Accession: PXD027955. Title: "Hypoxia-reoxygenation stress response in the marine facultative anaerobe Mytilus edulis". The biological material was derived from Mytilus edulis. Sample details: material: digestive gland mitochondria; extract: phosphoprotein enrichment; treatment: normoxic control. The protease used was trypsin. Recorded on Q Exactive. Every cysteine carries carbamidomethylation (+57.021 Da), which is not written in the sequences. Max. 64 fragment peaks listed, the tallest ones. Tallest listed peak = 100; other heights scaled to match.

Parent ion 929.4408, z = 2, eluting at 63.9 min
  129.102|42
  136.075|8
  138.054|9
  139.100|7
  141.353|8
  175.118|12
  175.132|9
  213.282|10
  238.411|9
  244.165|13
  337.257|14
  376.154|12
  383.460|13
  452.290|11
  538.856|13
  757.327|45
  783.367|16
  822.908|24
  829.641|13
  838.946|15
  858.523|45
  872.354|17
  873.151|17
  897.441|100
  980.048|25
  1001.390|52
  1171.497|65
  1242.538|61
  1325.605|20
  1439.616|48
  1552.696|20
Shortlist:
1) KLLNM[Oxidation]AGIEDCYTSAR: 0.90
Elemental formula: C77H128N22O27S2
Theoretical neutral mass: 1856.8761 Da
Precursor error: -4.9 ppm
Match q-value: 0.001
Source protein: Small ribosomal subunit protein uS5 (MEDL_48894, A0A8S3TRQ2)
Protein positions: 209-224
Organism: Mytilus edulis
Observed mass: 1856.867 Da
Order not fixed by the main ion series: K1-M5, G7-I8, C11-A15
Assignments:
mz,ion
175.118,y1
757.327,y6
872.354,y7
1001.390,y8
1171.497,y10
1242.538,y11
1439.616,y13-CH4SO
1552.696,y14-CH4SO
337.257,b3-H2O
452.290,b4-NH3
897.441,precursor-CH4SO++
136.075,immonium Y